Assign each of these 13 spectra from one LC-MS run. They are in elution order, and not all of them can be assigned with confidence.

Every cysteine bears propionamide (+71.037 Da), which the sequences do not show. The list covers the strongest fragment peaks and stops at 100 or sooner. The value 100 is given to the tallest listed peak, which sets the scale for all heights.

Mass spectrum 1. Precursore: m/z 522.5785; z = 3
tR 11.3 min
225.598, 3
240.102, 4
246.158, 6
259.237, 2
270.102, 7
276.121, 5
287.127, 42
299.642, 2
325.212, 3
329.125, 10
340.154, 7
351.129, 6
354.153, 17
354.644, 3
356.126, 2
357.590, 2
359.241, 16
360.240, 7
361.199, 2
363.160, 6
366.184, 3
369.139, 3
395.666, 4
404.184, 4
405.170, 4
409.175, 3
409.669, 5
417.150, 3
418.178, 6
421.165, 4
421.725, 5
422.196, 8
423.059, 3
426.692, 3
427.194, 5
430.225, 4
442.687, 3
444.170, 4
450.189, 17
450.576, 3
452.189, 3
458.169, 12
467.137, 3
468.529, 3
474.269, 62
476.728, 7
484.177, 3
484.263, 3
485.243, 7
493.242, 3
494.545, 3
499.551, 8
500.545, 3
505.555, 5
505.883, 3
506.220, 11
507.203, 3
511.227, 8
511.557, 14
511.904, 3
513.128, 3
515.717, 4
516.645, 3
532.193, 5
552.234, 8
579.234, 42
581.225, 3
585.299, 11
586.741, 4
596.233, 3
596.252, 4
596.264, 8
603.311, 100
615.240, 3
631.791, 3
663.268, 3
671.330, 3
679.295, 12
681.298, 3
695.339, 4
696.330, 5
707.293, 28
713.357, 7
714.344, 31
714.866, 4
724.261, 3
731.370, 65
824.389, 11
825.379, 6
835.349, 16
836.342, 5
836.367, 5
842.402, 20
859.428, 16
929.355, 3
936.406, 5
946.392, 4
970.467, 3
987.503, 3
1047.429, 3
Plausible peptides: none found

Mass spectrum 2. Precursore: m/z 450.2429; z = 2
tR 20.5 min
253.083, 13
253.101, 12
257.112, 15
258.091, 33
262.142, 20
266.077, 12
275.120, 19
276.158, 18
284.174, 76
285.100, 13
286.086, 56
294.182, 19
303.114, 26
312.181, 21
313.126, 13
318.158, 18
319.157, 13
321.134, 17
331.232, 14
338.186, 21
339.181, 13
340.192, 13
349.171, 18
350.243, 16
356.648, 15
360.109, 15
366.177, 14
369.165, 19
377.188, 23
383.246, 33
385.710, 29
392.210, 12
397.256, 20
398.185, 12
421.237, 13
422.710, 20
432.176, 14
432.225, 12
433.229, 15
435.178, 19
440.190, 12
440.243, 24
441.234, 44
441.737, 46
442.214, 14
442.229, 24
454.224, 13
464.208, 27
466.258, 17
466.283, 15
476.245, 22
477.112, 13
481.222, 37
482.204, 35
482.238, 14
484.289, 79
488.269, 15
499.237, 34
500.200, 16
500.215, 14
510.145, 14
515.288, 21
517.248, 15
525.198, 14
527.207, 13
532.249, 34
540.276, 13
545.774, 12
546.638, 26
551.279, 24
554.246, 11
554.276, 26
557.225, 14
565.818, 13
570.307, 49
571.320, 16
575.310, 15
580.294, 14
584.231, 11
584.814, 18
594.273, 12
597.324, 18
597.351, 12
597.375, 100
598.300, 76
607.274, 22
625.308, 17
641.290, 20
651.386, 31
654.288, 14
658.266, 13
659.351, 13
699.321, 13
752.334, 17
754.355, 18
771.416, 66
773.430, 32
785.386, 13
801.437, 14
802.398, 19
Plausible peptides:
- QCLTVHK (prob. 0.99)
Bond coverage: 6 of 6
Order taken from the database: none
Ions assigned:
597.38,y5
484.29,y4
284.17,y2
598.30,b5-H2O
771.42,y6
286.09,b2-NH3
441.74,precursor-NH3²⁺
441.23,precursor-H2O²⁺
499.24,b4-H2O
383.25,y3
303.11,b2
377.19,b6²⁺
338.19,internal TVH
275.12,a2
466.28,y4-H2O
517.25,b4
500.22,b4-NH3
285.10,b2-H2O
398.19,b3-H2O

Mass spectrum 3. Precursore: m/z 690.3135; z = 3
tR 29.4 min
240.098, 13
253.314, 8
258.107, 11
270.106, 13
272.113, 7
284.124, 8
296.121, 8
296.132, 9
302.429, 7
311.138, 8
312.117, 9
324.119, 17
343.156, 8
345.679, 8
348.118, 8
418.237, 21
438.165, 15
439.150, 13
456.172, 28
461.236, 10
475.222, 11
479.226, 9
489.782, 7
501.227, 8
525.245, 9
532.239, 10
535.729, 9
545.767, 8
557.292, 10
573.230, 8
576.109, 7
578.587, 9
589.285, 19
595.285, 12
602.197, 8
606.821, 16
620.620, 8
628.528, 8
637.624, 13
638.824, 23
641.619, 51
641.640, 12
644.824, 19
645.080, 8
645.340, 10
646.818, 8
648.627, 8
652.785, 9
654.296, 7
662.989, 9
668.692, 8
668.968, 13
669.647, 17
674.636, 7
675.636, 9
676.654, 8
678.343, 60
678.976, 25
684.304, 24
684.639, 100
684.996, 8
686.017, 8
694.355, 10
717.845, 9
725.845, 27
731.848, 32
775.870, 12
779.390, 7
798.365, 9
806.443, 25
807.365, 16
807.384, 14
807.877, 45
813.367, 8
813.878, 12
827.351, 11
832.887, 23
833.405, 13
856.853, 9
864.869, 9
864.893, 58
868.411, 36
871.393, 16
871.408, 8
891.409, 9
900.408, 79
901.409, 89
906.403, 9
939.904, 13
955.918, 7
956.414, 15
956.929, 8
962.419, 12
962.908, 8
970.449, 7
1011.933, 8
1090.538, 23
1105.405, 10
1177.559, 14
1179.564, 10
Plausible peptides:
- EQADYCVS[Formyl]HMKPYVDGK (prob. 0.85)
Bond coverage: 9 of 16
Order taken from the database: A3-D4, S8-M10, P12-Y13, V14-K17
Ions assigned:
684.64,precursor-NH3³⁺
678.34,y6
731.85,y12²⁺
806.44,y7
684.30,precursor-H2O³⁺
418.24,y4
644.82,y11²⁺
240.10,b2-H2O
595.29,y10²⁺
258.11,b2
475.22,internal PYVD
532.24,internal PYVDG
312.12,b3-NH3
906.40,y15²⁺
813.37,y13²⁺
311.14,b3-H2O
970.45,y16²⁺

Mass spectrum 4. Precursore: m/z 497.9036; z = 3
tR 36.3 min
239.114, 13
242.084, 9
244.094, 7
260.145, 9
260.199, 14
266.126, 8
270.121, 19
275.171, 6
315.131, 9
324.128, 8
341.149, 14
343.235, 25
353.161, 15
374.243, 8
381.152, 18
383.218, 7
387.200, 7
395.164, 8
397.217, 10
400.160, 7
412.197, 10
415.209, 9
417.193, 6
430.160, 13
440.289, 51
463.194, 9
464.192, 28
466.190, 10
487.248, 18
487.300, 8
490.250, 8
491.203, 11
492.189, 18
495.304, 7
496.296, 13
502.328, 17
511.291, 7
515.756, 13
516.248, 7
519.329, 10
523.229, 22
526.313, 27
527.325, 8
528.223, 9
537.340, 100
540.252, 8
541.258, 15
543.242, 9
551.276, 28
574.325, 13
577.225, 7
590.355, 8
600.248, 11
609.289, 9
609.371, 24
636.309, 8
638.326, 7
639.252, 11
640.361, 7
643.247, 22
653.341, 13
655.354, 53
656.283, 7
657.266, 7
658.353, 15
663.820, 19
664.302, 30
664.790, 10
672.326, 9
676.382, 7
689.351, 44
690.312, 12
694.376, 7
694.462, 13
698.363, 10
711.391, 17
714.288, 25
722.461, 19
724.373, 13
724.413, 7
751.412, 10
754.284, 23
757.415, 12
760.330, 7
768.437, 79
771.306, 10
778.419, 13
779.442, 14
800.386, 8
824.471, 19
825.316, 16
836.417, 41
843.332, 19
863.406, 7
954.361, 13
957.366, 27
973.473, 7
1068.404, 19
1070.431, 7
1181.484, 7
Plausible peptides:
- FQDAGHFDAENIK (prob. 0.99)
Bond coverage: 8 of 12
Order taken from the database: F1-D3, A9-E10, I12-K13
Ions assigned:
689.35,y6
836.42,y7
664.30,y12-NH3²⁺
551.28,y10²⁺
663.82,y12-H2O²⁺
487.25,y8²⁺
260.20,y2
574.33,y5
515.76,y9²⁺
639.25,b6-NH3
664.79,b12-NH3²⁺
672.33,y6-NH3
374.24,y3
656.28,b6
973.47,y8

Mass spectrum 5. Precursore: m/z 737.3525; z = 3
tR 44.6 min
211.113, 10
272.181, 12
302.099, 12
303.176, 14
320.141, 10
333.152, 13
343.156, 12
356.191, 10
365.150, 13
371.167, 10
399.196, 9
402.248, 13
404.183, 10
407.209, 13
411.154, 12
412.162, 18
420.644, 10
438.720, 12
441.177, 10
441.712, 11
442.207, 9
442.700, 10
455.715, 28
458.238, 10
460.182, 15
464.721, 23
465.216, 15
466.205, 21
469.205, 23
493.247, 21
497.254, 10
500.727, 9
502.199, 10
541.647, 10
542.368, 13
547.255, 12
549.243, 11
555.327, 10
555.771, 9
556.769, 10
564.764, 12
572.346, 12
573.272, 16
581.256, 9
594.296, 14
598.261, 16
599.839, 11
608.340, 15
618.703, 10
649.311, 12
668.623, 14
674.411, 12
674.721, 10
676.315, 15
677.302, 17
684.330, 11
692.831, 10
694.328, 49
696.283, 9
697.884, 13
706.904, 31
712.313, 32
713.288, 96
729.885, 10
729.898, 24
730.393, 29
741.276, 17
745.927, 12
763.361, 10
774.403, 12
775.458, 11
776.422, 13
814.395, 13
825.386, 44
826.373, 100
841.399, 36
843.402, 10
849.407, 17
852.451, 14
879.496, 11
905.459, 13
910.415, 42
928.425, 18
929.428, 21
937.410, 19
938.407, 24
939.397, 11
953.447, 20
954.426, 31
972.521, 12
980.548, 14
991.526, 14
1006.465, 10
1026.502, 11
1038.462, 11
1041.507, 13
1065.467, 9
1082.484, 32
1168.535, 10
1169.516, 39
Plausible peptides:
- NLHQSNFSLSGAQIDDNN[Ammonia-loss]PR (prob. 0.35)
- NLHQSNFSLSGAQIDDN[Ammonia-loss]NPR (prob. 0.35)
The site of the modification is ambiguous.
Ions assigned (first sequence):
826.37,y7
713.29,y6
694.33,b6
910.42,b8-H2O
1169.52,y11
841.40,b7
1082.48,y10
954.43,y8
455.72,b8-H2O²⁺
469.21,y8-NH3²⁺
464.72,b8²⁺
466.21,y4-NH3
493.25,b4
929.43,b8 M+1
937.41,y8-NH3
928.43,b8
677.30,b6-NH3
598.26,y5
465.22,y4-H2O
676.32,b6-H2O
1041.51,b9
564.76,b10²⁺
684.33,b13-NH3²⁺
692.83,b13²⁺
1168.54,b11-NH3
1065.47,y10-NH3
555.77,b10-H2O²⁺

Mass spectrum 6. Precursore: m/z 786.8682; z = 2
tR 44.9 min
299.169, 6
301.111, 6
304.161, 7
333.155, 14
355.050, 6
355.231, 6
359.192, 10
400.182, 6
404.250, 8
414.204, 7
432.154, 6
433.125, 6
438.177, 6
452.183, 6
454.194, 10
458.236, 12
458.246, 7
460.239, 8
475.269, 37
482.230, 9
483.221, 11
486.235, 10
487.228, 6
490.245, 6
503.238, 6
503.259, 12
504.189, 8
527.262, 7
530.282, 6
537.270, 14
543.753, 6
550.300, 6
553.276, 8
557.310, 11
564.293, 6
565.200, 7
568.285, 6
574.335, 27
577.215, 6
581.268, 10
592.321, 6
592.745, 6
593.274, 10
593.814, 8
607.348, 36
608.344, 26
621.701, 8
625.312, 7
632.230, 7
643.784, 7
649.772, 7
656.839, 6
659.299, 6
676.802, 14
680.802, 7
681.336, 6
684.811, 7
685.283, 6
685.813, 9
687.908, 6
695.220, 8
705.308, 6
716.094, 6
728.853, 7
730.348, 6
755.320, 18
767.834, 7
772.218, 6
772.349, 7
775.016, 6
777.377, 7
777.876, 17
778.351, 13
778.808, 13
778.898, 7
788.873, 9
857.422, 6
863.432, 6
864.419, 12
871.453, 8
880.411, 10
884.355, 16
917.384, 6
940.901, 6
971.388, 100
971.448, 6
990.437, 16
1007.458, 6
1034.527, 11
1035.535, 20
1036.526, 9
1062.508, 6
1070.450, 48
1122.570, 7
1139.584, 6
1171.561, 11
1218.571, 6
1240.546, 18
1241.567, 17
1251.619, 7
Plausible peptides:
- FGQGLVSECNYER (prob. 0.99)
Bond coverage: 8 of 12
Order taken from the database: F1-G2, G4-L5, N10-Y11, E12-R13
Ions assigned:
971.39,y7
1070.45,y8
475.27,a5
1240.55,y10
755.32,y5
884.36,y6
333.16,b3
778.35,precursor-NH3²⁺
503.26,b5
486.24,b5-NH3
581.27,y4
684.81,y11²⁺
304.16,y2
299.17,internal QGL

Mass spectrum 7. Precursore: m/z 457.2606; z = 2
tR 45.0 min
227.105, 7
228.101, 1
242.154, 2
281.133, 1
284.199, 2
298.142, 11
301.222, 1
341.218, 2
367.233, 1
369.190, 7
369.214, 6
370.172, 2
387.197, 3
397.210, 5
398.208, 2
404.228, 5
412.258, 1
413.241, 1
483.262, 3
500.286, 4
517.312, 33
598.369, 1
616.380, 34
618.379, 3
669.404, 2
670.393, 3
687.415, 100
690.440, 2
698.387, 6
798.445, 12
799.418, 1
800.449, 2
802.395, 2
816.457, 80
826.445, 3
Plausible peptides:
- PEAVLQTR (prob. 0.99)
Bond coverage: 5 of 7
Order taken from the database: Q6-R8
Ions assigned:
687.42,y6
816.46,y7
616.38,y5
517.31,y4
798.45,y7-H2O
298.14,b3
227.11,b2
369.21,a4
404.23,y3
397.21,b4
500.29,y4-NH3
670.39,y6-NH3
387.20,y3-NH3
284.20,internal AVL
669.40,y6-H2O
341.22,internal VLQ
413.24,internal EAVL
412.26,internal AVLQ
598.37,y5-H2O

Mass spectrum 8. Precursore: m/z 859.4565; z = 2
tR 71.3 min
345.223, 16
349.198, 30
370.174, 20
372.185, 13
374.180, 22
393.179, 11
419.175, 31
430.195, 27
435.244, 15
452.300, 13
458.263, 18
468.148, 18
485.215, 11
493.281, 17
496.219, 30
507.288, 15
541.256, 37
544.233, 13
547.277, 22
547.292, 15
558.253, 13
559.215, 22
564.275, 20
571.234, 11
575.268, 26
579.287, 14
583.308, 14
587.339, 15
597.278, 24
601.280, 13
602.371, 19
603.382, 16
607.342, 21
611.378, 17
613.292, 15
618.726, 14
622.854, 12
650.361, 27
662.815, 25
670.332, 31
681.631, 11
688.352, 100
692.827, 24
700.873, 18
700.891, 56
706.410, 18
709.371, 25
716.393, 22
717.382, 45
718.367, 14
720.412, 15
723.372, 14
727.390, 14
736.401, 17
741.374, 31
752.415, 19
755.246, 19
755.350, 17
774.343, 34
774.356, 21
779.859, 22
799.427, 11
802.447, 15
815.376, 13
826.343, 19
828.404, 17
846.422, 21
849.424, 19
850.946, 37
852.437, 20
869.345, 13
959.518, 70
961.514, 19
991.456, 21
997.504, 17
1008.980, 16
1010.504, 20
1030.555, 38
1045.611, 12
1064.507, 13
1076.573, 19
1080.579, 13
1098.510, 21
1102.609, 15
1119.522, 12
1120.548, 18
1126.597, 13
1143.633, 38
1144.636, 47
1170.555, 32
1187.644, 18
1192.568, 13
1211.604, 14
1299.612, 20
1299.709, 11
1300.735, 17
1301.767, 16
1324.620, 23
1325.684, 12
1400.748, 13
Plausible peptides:
- TESTGVLALEDKELGR (prob. 0.99)
Bond coverage: 9 of 15
Order taken from the database: T1-S3, G5-V6, K12-E13, L14-R16
Ions assigned:
688.35,b7
959.52,y8
700.89,y13²⁺
1144.64,y10 M+1
717.38,y6
1030.56,y9
1143.63,y10
850.95,precursor-NH3²⁺
670.33,b7-H2O
741.37,b8-H2O
419.18,b4
650.36,y12²⁺
575.27,b6
846.42,y7
1098.51,b11-H2O
602.37,y5
345.22,y3
1400.75,y13
1126.60,y10-NH3
1299.71,y12

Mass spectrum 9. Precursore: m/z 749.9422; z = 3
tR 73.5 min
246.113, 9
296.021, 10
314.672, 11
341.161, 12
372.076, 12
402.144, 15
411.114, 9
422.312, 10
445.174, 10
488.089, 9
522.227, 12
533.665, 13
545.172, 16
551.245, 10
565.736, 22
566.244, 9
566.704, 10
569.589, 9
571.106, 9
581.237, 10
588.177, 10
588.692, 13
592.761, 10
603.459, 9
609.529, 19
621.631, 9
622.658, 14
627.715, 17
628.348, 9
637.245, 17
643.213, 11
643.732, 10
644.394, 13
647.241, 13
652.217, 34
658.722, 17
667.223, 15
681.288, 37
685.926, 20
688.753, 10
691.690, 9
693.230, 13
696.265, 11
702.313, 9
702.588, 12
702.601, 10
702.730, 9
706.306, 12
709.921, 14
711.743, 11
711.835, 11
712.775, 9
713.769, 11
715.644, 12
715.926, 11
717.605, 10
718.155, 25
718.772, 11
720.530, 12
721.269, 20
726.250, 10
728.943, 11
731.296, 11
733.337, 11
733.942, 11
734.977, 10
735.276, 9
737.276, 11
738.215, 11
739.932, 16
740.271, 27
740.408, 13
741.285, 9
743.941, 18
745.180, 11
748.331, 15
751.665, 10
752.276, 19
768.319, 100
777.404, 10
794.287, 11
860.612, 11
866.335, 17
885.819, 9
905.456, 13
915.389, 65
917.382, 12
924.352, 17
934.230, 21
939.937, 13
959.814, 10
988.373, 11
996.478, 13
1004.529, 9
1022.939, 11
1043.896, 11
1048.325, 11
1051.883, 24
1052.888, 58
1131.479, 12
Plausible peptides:
- SGEEDFESLASQFSDCSSAK with an iron(III) ion in place of three protons (+52.911 Da) (unlocalised) (prob. 0.40)
Ions assigned:
768.32,y7
915.39,y8
681.29,y6
718.16,b6
934.23,b8
743.94,precursor-H2O³⁺
522.23,y9²⁺

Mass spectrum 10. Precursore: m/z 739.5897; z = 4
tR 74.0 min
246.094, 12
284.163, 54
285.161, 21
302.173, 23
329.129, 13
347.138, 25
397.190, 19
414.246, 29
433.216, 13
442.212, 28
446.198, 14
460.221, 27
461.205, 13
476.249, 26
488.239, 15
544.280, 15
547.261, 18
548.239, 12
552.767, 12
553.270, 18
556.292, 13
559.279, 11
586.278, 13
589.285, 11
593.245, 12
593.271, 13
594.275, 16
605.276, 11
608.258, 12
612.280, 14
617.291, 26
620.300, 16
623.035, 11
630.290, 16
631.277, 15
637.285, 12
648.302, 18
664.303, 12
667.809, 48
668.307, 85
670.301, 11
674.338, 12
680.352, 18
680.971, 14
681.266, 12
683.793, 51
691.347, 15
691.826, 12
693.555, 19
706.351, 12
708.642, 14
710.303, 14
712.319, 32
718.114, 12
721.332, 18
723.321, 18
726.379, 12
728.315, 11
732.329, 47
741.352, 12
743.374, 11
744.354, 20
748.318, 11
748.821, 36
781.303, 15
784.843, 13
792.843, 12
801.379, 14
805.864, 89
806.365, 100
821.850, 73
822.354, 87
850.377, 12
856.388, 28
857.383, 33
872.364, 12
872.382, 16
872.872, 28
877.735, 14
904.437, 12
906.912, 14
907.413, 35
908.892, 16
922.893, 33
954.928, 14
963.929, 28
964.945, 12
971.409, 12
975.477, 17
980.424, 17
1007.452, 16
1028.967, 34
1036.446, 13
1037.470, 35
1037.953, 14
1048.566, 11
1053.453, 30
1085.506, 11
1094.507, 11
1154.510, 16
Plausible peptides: unidentified

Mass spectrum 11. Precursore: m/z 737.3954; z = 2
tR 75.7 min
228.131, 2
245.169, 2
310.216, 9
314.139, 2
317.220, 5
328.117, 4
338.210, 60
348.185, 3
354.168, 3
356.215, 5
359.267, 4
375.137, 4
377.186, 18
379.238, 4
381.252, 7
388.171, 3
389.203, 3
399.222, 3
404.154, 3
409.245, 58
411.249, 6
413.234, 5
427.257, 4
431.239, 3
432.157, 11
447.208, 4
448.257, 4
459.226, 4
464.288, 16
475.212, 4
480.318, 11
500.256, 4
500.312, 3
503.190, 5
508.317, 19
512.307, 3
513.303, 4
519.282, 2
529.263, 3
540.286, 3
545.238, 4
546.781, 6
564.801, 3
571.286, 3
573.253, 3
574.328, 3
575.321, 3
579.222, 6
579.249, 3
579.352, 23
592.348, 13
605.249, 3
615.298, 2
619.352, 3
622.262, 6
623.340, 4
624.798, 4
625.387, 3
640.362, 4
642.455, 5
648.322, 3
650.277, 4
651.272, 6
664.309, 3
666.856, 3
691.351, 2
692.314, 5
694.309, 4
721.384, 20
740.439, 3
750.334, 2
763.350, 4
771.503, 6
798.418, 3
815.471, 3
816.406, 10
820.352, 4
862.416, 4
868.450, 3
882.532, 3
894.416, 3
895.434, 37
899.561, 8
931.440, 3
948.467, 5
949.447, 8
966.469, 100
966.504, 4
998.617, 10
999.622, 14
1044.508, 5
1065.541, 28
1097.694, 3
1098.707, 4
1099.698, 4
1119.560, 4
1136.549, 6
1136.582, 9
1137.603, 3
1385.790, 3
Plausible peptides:
- [Glu->pyro-Glu]-ELLAVACEQFLGK (prob. 0.75)
Ions assigned:
966.47,y8
338.21,b3
409.25,b4
895.43,y7
1065.54,y9
579.35,b6
721.38,y6
508.32,b5
464.29,y4
592.35,y5
432.16,internal CEQ
480.32,a5
1136.58,y10
310.22,a3
949.45,y8-NH3
381.25,a4
579.22,internal CEQF
317.22,y3
503.19,internal ACEQ
948.47,y8-H2O
375.14,internal ACE
1119.56,y10-NH3
575.32,y5-NH3

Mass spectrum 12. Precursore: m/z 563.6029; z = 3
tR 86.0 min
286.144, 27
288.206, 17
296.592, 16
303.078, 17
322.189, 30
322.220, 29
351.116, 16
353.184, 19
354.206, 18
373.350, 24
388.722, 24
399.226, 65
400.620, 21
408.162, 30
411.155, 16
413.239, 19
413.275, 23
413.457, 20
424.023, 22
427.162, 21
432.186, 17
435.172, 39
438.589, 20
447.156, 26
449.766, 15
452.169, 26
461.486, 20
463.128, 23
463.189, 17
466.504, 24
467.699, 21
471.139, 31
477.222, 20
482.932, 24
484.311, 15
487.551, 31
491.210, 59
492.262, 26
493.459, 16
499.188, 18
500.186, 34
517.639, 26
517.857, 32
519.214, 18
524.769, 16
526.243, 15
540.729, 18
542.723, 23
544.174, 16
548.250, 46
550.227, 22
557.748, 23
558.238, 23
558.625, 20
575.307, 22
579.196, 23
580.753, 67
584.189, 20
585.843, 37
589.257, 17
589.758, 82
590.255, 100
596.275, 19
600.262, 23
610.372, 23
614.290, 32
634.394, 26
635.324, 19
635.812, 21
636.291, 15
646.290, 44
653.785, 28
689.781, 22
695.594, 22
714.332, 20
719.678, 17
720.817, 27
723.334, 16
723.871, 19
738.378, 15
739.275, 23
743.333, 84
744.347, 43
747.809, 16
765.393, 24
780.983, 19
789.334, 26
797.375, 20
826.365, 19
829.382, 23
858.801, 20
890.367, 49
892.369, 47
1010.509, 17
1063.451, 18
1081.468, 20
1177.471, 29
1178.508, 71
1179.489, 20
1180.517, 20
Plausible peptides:
- AVDLIPW[Trp->Kynurenin]M[Oxidation]EYEFR (prob. 0.40)
Ions assigned:
743.33,y5
399.23,b4
890.37,y6
614.29,y4
322.19,y2
286.14,b3
596.28,y4-H2O
540.73,y7²⁺
589.26,y8²⁺

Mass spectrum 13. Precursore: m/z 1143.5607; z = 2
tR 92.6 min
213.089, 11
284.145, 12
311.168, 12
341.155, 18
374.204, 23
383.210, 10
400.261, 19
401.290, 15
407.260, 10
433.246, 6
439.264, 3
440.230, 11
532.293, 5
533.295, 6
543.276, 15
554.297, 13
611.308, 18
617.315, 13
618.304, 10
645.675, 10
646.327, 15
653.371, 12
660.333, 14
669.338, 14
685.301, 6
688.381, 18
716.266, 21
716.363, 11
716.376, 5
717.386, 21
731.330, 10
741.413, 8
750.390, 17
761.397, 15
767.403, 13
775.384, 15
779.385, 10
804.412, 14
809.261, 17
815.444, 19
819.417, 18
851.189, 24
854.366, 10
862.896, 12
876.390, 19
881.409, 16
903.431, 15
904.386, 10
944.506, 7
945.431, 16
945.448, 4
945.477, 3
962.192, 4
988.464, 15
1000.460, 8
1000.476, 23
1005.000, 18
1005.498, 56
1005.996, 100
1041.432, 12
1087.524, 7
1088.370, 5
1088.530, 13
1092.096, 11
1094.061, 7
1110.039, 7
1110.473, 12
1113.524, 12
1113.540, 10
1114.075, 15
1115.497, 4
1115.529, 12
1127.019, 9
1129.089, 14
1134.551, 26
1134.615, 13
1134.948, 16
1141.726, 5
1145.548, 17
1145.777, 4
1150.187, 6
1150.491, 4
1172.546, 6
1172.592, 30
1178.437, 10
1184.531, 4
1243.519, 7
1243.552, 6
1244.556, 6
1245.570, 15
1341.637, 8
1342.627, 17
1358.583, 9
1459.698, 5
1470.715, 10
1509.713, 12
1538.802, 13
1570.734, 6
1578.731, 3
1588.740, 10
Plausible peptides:
- LYPWGVVEVENPEHN[Deamidated]DFLK (prob. 0.75)
Ions assigned:
1006.00,y17²⁺ M+1
1005.50,y17²⁺
1172.59,b10
1134.55,precursor-H2O²⁺
1000.48,y8
374.20,b3
815.44,b7
688.38,a6
1342.63,y11
903.43,y7
617.32,b5
407.26,y3
944.51,b8
1244.56,y10 M+1
1243.55,y10
1570.73,y13
716.38,b6

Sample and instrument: Sample: Homo sapiens. Recorded for this sample: material: cerebral cortex; clinical group: chronic traumatic encephalopathy; extract: sarkosyl-insoluble fraction. Proteins were digested with trypsin. Data were collected on timsTOF Pro.